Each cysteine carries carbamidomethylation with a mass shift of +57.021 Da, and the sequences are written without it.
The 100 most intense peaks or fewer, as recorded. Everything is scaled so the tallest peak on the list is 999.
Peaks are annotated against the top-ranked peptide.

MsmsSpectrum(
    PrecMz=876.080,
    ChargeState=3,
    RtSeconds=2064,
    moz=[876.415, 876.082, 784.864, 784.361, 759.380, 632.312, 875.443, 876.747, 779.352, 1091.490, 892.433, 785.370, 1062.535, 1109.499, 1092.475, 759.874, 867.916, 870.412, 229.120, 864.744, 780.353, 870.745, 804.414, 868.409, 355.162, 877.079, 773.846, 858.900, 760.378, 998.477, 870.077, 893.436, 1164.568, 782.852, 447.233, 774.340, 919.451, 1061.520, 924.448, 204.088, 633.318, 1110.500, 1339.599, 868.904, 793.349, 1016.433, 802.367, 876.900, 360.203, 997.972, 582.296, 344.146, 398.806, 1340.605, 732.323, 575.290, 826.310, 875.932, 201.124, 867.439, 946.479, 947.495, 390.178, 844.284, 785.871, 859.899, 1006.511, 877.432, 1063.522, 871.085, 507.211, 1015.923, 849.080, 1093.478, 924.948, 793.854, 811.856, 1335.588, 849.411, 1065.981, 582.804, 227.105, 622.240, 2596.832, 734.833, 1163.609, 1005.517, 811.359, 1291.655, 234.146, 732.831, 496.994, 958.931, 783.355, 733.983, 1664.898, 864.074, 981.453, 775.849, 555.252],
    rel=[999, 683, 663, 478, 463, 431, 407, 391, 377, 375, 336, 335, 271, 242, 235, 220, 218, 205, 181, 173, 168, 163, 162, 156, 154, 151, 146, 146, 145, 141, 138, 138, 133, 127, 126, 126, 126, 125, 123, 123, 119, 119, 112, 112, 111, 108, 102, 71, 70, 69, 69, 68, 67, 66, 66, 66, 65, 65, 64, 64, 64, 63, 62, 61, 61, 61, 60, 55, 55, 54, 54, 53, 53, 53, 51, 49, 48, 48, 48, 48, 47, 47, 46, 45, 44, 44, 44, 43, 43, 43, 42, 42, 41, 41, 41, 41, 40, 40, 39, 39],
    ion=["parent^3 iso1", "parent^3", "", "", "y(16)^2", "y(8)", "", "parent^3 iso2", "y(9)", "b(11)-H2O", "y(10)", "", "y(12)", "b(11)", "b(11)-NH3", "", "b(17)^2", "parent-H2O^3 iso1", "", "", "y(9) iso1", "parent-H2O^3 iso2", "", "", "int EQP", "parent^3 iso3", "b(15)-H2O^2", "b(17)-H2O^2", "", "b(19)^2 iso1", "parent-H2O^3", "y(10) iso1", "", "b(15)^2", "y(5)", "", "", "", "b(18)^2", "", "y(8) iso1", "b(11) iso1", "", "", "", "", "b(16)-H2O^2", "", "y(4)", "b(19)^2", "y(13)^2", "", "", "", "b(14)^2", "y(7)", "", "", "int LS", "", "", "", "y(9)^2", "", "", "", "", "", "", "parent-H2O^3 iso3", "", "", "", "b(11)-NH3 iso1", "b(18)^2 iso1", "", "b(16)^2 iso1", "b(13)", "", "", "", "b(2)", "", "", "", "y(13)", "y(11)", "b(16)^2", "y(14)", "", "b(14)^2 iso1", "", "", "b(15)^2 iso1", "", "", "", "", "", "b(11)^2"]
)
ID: EPGLSHSGSEQPEQTGLLM(+15.99)GGASGGAR
Chance of being right: 90%
Calculated mass: 2625.2089 Da; Bonds covered: 12 of 26; Taxon: Homo sapiens; Order not fixed by the main ion series: E1-P2, G3-Q11, P12-E13, G21-A22, G24-R27

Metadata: The sample is from Homo sapiens. Fragmentation method: HCD.